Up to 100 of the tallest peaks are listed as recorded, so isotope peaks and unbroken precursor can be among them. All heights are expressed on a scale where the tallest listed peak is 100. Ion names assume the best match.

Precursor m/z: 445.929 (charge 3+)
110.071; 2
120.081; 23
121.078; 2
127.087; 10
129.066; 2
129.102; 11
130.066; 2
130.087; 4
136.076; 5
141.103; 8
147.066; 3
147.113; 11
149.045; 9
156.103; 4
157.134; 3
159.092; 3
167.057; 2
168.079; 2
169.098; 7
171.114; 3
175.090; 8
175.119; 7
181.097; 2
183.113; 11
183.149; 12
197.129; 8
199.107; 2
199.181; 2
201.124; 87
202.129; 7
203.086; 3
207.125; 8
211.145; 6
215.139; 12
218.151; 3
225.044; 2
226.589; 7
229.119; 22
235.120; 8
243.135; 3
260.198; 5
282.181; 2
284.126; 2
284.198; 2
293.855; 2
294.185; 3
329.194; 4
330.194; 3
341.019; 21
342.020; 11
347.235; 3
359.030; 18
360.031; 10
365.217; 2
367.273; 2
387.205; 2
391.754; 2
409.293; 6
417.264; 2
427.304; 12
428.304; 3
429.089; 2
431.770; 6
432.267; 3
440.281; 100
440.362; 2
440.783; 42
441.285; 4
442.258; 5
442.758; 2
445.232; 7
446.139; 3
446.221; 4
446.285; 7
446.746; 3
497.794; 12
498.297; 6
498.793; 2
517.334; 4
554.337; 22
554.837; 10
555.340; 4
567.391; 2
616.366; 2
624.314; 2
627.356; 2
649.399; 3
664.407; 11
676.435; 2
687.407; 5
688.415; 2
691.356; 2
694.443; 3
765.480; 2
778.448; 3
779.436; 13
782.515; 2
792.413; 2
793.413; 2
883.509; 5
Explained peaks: 175.119 = y1; 329.194 = y3; 391.754 = y7^2+; 440.281 = y8^2+; 497.794 = y9^2+; 554.337 = y10^2+; 229.119 = b2; 694.443 = y6-17; 765.480 = y7-17; 431.770 = y8-17^2+; 201.124 = a2; 141.103 = int PA-28; 169.098 = int PA; 282.181 = int PAL; 284.126 = int DPA; 202.129 = a2 isotope; 432.267 = y8-17^2+ isotope; 440.783 = y8^2+ isotope; 441.285 = y8^2+ 2nd isotope; 498.297 = y9^2+ isotope; 554.837 = y10^2+ isotope; 555.340 = y10^2+ 2nd isotope
Putative peptide: DIIDPALLRPGR
Probability: 60%
Alternatives: DLLDPALLRPGR (30%); DLIDPALLRPGR (10%)

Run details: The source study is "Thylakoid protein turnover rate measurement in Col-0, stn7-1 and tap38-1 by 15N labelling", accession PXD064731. organism=Arabidopsis thaliana. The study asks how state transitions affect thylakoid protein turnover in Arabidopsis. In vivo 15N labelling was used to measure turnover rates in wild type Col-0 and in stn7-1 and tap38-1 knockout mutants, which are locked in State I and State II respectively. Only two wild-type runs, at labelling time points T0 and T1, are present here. The proteins had been digested by trypsin. The spectra come from Orbitrap Exploris 240, and fragmentation was by HCD.